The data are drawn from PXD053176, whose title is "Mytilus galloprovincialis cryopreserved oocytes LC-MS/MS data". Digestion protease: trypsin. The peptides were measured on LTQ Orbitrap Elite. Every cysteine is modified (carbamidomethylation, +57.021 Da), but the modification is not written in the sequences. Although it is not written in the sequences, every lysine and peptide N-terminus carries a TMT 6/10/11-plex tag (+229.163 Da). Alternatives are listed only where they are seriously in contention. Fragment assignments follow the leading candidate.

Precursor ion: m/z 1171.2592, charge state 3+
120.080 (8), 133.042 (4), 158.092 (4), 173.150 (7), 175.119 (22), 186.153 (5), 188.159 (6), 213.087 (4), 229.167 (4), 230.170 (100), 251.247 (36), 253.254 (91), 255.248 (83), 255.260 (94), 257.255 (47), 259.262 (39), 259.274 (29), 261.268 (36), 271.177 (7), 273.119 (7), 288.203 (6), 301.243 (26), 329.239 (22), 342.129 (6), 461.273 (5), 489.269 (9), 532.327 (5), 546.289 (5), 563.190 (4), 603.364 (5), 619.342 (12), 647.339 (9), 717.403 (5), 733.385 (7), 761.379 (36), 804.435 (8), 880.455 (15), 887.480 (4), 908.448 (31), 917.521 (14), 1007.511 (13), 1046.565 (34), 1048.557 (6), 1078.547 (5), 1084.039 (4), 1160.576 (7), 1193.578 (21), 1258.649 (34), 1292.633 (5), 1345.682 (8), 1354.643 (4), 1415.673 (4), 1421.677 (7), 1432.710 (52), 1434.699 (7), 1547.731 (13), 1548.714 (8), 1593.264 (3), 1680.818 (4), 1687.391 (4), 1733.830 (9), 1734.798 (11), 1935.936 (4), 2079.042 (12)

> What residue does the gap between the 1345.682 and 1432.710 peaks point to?
Here the gap is 87.028, a match for serine (S) with its residue mass of 87.032.

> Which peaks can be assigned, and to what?
imm F (120.080), imm C(cam) (133.042), y1-NH3 (158.092), y1 (175.119), whole tag (230.170), y2-NH3 (271.177), internal-GTN (273.119), y2 (288.203), a1 (301.243), b1 (329.239), internal-PDE (342.129), a2 (461.273), b2 (489.269), y4 (532.327), b3 (546.289), y5 (603.364), a4 (619.342), b4 (647.339), y6 (717.403), a5 (733.385), b5 (761.379), y7 (804.435), a6 (880.455), b6 (908.448), y8 (917.521), b7 (1007.511), y9 (1046.565), b8 (1078.547), b15^2+ (1084.039), b9 (1193.578), y11 (1258.649), b10 (1292.633), y12 (1345.682), y13-NH3 (1415.673), b11 (1421.677), y13 (1432.710), y14 (1547.731), y15 (1733.830)

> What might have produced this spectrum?
  VCGTNFVADVEKWDSSPDELSNAMIIR [confident]

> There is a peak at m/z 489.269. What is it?
The ion observed at m/z 489.269 is b2. It represents the first 2 residues (VC), charge 1+.

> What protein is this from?
Metalloendopeptidase (MGAL_10B089820, A0A8B6E910), residues 476 to 502; it is shared, with other genes numbering 2.